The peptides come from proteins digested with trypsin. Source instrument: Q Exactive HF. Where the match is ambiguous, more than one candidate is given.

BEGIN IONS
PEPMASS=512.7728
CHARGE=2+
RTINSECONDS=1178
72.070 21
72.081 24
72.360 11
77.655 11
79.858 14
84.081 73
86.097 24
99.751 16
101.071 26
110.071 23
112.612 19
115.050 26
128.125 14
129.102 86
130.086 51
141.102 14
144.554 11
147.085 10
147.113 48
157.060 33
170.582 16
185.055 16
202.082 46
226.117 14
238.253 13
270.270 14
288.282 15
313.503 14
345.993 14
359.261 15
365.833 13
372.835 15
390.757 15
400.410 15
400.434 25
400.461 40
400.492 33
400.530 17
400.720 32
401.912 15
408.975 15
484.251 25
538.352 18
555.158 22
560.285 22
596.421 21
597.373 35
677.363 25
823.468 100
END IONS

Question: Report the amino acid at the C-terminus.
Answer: Lysine [K].

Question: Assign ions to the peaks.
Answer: y1+ at 147.113, y3+ at 359.261, y5+ at 597.373, y7+ at 823.468, b2+ at 202.082, y1-H2O+ at 129.102, y1-NH3+ at 130.086, b2-NH3+ at 185.055, PEHTIV internal at 677.363, imm. V at 72.081, imm. K-NH3 at 84.081, imm. L/I at 86.097, imm. H at 110.071

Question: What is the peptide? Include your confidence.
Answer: SNPEHTIVK, 95%

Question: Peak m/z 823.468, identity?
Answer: That's y7+ at m/z 823.468, in other words the last 7 residues (PEHTIVK), charge 1+.